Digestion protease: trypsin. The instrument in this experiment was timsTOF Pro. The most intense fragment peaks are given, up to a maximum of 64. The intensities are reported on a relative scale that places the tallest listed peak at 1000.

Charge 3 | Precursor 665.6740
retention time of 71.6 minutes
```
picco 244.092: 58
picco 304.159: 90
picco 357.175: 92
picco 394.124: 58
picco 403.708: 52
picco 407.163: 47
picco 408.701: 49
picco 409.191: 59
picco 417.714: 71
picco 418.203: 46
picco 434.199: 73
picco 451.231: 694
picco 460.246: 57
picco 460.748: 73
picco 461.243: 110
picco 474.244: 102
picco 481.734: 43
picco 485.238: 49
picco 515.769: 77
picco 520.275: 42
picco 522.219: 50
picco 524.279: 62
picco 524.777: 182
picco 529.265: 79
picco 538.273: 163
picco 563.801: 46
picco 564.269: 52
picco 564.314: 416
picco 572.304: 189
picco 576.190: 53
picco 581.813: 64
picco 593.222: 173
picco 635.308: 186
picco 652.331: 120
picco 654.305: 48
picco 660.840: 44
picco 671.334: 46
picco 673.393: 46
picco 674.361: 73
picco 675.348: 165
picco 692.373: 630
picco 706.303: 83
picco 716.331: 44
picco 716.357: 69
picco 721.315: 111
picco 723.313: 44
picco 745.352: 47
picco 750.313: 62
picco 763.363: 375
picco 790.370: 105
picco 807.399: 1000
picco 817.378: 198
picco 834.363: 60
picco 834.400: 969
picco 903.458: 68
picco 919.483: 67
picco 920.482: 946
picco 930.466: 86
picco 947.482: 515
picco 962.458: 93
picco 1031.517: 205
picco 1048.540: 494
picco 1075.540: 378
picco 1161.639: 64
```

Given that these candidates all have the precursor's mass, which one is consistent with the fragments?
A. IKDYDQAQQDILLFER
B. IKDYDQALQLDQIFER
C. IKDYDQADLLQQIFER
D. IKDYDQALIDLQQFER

(B)
Matching b and y ions: 11 for A, 20 for B, 11 for C and 11 for D.

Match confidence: 0.99
Fragment annotation: 244.092 [int. DQ]; 304.159 [y2]; 357.175 [int. QLD]; 394.124 [int. DYD]; 408.701 [b7-H2O++]; 409.191 [b7-NH3++]; 434.199 [y3-NH3]; 451.231 [y3]; 460.748 [y7++]; 474.244 [b8++]; 485.238 [int. QLDQ]; 515.769 [y8-H2O++]; 520.275 [b4]; 522.219 [int. KDYD]; 524.777 [y8++]; 529.265 [b9-H2O++]; 538.273 [b9++]; 564.314 [y4]; 572.304 [y9-H2O++]; 635.308 [b5]; 652.331 [b11++]; 674.361 [y5-H2O]; 675.348 [y5-NH3]; 692.373 [y5]; 716.357 [b12++]; 745.352 [b6-H2O]; 763.363 [b6]; 790.370 [y6-NH3]; 807.399 [y6]; 817.378 [b7-NH3]; 834.400 [b7]; 903.458 [y7-NH3]; 919.483 [a8]; 920.482 [y7]; 930.466 [b8-NH3]; 947.482 [b8]; 1031.517 [y8-NH3]; 1048.540 [y8]; 1075.540 [b9]; 1161.639 [y9]